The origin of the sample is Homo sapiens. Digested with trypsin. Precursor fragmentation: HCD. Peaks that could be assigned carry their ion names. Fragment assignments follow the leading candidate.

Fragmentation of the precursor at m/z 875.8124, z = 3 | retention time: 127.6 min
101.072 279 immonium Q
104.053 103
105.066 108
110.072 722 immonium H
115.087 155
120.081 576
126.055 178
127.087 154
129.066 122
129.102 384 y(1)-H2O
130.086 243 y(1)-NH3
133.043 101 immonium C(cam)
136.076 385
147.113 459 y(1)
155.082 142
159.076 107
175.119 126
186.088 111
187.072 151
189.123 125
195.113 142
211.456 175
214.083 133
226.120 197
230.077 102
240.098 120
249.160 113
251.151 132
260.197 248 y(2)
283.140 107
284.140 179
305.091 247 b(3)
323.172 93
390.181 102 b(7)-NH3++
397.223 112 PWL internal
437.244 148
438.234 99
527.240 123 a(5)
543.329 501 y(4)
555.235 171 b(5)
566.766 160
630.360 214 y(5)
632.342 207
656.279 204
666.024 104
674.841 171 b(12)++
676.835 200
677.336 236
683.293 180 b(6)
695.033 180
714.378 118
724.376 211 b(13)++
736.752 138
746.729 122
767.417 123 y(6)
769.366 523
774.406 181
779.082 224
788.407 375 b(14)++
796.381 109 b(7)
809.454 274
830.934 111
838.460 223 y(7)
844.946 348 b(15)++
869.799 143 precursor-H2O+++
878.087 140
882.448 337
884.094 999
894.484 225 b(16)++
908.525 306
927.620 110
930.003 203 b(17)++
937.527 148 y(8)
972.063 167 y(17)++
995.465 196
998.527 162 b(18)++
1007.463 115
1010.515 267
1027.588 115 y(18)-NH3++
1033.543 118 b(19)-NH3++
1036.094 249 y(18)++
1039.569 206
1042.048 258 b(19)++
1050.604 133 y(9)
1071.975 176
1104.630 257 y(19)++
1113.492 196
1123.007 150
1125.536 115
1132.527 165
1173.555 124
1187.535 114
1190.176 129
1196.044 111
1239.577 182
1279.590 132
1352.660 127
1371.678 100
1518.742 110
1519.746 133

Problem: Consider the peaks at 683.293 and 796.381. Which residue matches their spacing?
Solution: The gap amounts to 113.088; the matching residue is leucine or isoleucine (L/I) at residue mass 113.084.

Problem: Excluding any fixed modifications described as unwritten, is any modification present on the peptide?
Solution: Yes, the peptide has carbamidomethylation on C2.

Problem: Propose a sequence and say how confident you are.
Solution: SC[Carbamidomethyl]GLHQLLRGPEVQLVAHSPWLK
Conf.: 99%
Alternatives: none found

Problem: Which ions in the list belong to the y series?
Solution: y1, y2, y4, y5, y6, y7, y8, y9, y17, y18 and y19.

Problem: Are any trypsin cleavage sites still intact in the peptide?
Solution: The number of missed sites is 1: after R9.

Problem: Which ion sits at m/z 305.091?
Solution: At m/z 305.091 the ion is b(3), which denotes the first 3 residues (SCG), charge 1+.